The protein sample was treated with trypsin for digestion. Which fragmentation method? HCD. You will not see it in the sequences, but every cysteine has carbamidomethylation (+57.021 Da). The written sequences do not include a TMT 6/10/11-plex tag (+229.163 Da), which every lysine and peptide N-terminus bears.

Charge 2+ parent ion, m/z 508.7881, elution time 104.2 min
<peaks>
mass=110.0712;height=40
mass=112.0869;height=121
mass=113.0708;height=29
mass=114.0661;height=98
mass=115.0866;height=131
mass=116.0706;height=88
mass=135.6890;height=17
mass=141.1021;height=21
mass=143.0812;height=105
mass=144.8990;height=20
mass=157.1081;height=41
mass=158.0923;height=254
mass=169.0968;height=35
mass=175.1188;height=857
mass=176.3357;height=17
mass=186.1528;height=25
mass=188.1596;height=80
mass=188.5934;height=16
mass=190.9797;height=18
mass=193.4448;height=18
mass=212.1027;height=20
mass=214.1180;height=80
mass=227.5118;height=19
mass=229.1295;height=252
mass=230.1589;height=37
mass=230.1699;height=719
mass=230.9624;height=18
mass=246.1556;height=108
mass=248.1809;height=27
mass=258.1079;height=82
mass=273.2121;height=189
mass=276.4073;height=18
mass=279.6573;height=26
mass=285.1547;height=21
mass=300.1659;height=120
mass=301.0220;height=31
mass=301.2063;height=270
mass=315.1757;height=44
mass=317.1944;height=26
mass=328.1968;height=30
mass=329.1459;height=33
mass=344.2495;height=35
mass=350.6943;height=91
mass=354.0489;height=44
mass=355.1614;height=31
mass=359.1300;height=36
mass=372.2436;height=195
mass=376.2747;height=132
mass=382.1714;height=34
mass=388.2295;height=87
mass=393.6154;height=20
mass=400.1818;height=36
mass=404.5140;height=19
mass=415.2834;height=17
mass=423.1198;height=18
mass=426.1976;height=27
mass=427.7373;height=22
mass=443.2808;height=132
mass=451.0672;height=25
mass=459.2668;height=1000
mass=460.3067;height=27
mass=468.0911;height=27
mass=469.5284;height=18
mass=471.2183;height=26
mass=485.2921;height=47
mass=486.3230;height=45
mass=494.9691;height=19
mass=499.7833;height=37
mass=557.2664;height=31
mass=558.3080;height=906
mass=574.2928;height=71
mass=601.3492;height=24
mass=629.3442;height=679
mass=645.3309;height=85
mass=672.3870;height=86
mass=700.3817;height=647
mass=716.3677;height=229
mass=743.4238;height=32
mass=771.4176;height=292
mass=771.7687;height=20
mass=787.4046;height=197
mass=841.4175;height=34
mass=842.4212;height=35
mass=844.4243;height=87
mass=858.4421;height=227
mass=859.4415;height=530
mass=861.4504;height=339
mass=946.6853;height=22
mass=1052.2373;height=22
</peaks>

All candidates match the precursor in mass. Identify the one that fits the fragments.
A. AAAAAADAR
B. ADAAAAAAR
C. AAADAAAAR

C - AAADAAAAR.

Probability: 0.99
Ion assignments: 112.0869 imm. R-NH3, 115.0866 int(AA-CO), 143.0812 int(AA), 157.1081 y1-H2O, 158.0923 y1-NH3, 175.1188 y1, 214.1180 int(AAA), 229.1295 y2-NH3, 230.1699 tag ion, 246.1556 y2, 258.1079 int(AAD), 273.2121 a1, 285.1547 int(AAAA), 300.1659 y3-NH3, 301.2063 b1, 317.1944 y3, 329.1459 int(AADA), 344.2495 a2, 372.2436 b2, 388.2295 y4, 415.2834 a3, 443.2808 b3, 459.2668 y5, 499.7833 prec-H2O^2+, 557.2664 y6-NH3, 558.3080 b4, 574.2928 y6, 601.3492 a5, 629.3442 b5, 645.3309 y7, 672.3870 a6, 700.3817 b6, 716.3677 y8, 743.4238 a7, 771.4176 b7